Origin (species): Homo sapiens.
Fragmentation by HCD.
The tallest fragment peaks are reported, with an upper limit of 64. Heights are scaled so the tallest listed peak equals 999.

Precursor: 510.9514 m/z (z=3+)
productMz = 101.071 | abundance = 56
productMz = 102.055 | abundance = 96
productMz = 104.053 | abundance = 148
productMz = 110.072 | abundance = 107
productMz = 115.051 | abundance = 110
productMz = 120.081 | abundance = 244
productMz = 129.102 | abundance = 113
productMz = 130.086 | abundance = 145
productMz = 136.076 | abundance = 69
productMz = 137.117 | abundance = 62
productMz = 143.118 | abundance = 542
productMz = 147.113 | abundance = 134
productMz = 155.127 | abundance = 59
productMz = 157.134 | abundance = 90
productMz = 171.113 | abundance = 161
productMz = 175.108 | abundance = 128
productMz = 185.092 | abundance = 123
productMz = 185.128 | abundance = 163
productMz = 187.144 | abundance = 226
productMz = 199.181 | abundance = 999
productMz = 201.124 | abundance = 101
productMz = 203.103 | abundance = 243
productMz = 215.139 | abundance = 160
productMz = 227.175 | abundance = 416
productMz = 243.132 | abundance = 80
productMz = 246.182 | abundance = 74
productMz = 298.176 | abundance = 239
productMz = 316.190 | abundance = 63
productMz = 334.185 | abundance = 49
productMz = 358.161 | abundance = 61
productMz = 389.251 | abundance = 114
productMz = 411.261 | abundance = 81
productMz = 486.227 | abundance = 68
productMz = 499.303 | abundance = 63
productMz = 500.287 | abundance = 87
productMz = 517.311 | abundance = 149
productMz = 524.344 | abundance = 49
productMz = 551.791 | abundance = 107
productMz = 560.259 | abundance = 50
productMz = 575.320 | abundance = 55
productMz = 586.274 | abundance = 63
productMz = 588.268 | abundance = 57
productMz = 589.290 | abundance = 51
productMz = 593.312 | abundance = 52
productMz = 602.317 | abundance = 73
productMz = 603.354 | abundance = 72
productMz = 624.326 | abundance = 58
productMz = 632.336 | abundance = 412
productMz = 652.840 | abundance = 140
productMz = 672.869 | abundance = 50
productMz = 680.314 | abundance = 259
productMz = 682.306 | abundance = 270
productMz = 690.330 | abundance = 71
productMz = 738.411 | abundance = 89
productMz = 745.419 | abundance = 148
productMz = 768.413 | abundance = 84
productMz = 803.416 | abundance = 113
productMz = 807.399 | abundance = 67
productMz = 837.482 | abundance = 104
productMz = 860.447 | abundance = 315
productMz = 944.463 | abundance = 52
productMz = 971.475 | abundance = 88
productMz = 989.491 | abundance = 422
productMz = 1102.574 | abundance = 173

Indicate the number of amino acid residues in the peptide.
The peptide has 13 residues.

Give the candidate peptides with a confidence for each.
ILTTIEDLDQKKN
Assignment confidence: firm, 99%
Other candidates: none close

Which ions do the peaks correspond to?
Imm-Q 101.07; Imm-E 102.06; y1-H2O 115.05; internal TT-CO 175.11; internal TT-H2O 185.09; internal LT-CO 187.14; a2 199.18; internal TT 203.10; internal LT 215.14; b2 227.18; internal IE 243.13; internal LTT-H2O 298.18; internal LTT 316.19; internal IED 358.16; y3 389.25; b4-H2O 411.26; y4-H2O 499.30; y4-NH3 500.29; y4 517.31; b5-H2O 524.34; y9++ 551.79; y10-H2O++ 593.31; y10++ 602.32; y5 632.34; y11++ 652.84; y6 745.42; b7-H2O 768.41; y7 860.45; y8-H2O 971.48; y8 989.49; y9 1102.57

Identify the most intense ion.
m/z 199.181 corresponds to a2, i.e. the first 2 residues (IL), charge 1+, minus CO.

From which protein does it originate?
Structural maintenance of chromosomes protein 2 (SMC2, O95347), residues 1015 to 1027.

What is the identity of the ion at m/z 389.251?
m/z 389.251: y3, the last 3 residues (KKN), charge 1+.

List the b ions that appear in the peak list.
b2.